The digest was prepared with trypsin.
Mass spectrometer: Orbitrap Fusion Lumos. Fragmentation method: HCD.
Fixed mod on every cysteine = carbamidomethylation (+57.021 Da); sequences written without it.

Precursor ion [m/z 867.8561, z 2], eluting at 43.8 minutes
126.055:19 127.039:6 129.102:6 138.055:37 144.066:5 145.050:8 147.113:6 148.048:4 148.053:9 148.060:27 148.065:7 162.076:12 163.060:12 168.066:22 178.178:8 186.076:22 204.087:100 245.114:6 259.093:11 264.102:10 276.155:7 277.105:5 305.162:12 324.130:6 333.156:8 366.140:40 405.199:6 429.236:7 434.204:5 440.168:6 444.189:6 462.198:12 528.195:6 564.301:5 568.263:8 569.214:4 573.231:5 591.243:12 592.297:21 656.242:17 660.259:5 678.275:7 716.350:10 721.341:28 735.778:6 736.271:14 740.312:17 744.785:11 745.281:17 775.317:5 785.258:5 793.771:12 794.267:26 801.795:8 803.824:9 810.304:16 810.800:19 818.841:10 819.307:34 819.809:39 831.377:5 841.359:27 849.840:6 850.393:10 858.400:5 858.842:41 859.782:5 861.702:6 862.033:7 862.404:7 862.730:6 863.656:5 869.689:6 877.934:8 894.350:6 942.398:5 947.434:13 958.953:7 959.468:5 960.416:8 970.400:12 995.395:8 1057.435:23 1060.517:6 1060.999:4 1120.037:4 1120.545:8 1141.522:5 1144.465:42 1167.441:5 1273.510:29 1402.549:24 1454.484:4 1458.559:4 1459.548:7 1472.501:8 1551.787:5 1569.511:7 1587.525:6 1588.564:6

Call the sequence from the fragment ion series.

Precursor (2+) at m/z 867.8561: neutral mass 1733.698 Da.

Take water plus a proton (19.018) as the start and read the y series from the C-terminus:
y1 147.113: +128.095 = K
y2 276.155: +129.042 = E
y3 405.199: +129.044 = E
y4 568.263: +163.064 = Y
y6 740.312: +172.049 = perhaps D + G (order unknown)
y7 841.359: +101.047 = T
y8 970.400: +129.041 = E
y9 1057.435: +87.035 = S
y10 1144.465: +87.030 = S
y11 1273.510: +129.045 = E
y12 1402.549: +129.039 = E
Step from the last y ion to MH+: 332.16 = an unread stretch

b ladder, read from the N-terminal end, beginning with a proton (1.007):
b 333.156: +332.149 = an unread stretch
b 462.198: +129.042 = E
b 591.243: +129.045 = E
b 678.275: +87.032 = S
b 894.350: +216.075 = perhaps D + T, or E + S (order unknown)
b 995.395: +101.045 = T
b 1167.441: +172.046 = perhaps D + G (order unknown)
b 1459.548: +292.107 = perhaps E + Y (order unknown)
End of the b ladder to MH+ - H2O: 257.15 = perhaps E + K, or R + T (order unknown)

The steps fix [gap 332.149]EESSET[gap 172.046]YEEK, where a mass stands for residues that they leave open.

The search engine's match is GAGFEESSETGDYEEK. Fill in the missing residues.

GAGF accounts for the 332.149 gap (calc. 332.148).
GD accounts for the 172.046 gap (calc. 172.048).
Calculated mass 1733.690 Da; observed 1733.698 Da.

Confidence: confident, 99%
What each peak is: 129.102 (y1-H2O); 147.113 (y1); 276.155 (y2); 305.162 (a4); 333.156 (b4); 405.199 (y3); 434.204 (a5); 444.189 (b5-H2O); 462.198 (b5); 568.263 (y4); 573.231 (b6-H2O); 591.243 (b6); 660.259 (b7-H2O); 678.275 (b7); 740.312 (y6); 775.317 (y13++); 803.824 (y14++); 841.359 (y7); 858.842 (parent-H2O++); 894.350 (b9); 970.400 (y8); 995.395 (b10); 1057.435 (y9); 1144.465 (y10); 1167.441 (b12); 1273.510 (y11); 1402.549 (y12); 1459.548 (b14)